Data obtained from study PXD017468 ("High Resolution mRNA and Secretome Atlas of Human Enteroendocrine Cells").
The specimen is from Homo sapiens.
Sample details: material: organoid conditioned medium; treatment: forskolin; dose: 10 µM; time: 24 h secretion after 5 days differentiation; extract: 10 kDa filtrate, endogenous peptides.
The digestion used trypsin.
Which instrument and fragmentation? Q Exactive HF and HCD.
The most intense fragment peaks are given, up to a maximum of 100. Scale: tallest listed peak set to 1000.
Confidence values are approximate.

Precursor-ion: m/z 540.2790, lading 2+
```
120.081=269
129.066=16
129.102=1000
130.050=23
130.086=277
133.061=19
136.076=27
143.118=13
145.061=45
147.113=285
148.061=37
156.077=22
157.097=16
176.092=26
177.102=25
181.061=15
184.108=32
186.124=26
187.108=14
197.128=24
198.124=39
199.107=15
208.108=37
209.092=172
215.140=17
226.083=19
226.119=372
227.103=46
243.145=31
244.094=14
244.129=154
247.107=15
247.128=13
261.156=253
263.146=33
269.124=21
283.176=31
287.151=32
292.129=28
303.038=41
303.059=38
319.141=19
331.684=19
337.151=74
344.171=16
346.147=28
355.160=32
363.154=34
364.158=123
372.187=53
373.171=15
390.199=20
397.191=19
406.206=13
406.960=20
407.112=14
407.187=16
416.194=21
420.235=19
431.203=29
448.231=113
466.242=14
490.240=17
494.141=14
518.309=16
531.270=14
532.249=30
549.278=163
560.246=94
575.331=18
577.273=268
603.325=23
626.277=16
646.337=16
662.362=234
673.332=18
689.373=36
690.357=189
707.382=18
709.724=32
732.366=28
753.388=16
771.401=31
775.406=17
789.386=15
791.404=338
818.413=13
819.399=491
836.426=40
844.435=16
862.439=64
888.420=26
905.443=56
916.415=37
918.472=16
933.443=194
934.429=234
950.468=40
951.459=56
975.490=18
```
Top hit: SGFREIENK
Est. probability: 0.99
Competing matches: none found
PTMs: none; Chemical formula: C46H74N14O16; Monoisotopic mass: 1078.5407 Da; Explained intensity: 65%; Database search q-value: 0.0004; Protein: Polymeric immunoglobulin receptor (PIGR, P01833); Location: 589-597; Species: Homo sapiens; Observed mass: 1078.543 Da
Interpreted peaks: 120.081 -> immonium F, 129.102 -> y1-H2O, 130.086 -> y1-NH3, 145.061 -> b2, 147.113 -> y1, 243.145 -> y2-H2O, 244.129 -> y2-NH3, 261.156 -> y2, 292.129 -> b3, 372.187 -> y3-H2O, 373.171 -> y3-NH3, 390.199 -> y3, 420.235 -> a4, 431.203 -> b4-NH3, 448.231 -> b4, 490.240 -> internal GFRE, 531.270 -> precursor-H2O^2, 549.278 -> a5, 560.246 -> b5-NH3, 577.273 -> b5, 662.362 -> a6, 673.332 -> b6-NH3, 690.357 -> b6, 771.401 -> y6-NH3, 791.404 -> a7, 819.399 -> b7, 905.443 -> a8, 916.415 -> b8-NH3, 918.472 -> y7-NH3, 933.443 -> b8, 975.490 -> y8-NH3